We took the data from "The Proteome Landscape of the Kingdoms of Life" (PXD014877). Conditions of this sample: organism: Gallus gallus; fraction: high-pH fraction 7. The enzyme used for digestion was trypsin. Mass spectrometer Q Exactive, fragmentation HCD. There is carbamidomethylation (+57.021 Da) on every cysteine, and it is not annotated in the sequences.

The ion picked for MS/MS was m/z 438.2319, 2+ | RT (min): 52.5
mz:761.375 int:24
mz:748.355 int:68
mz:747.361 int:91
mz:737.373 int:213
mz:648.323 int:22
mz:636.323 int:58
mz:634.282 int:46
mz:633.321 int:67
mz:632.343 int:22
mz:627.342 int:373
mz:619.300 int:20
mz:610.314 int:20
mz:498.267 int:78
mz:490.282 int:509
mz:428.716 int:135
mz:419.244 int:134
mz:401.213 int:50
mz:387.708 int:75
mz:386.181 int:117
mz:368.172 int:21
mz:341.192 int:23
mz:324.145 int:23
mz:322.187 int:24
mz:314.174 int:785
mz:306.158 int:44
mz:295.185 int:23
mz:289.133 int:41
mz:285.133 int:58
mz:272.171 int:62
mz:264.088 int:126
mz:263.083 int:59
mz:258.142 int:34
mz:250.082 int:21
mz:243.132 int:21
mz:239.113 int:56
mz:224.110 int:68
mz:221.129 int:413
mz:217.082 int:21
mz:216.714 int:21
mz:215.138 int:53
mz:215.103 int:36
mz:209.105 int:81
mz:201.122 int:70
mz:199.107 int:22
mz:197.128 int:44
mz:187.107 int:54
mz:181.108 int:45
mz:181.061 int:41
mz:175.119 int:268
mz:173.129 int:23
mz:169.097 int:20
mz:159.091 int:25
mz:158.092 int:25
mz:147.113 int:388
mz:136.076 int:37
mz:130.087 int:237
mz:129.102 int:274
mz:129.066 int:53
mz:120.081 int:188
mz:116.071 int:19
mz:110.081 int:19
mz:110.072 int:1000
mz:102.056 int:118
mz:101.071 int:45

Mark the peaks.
{"y1 +R": 175.119, "y2 +M": 306.158, "y3 +I": 419.244, "y4 +A": 490.282, "y5 +H": 627.342, "y5(2+)": 314.174, "y6(2+) +F": 387.708, "b3 +TFH": 386.181, "y1-17": 158.092, "y2-17": 289.133, "y5-17": 610.314, "b3-18": 368.172, "a2": 221.129, "internal HA-28": 181.108, "internal HA": 209.105, "internal FH": 285.133, "internal HAI": 322.187, "imm. H": 110.072, "imm. F": 120.081}

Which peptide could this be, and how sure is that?
TFHAIMR
How sure: 0.99

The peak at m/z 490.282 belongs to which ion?
The ion y4 gives the peak at m/z 490.282; it corresponds to the last 4 residues (AIMR), charge 1+.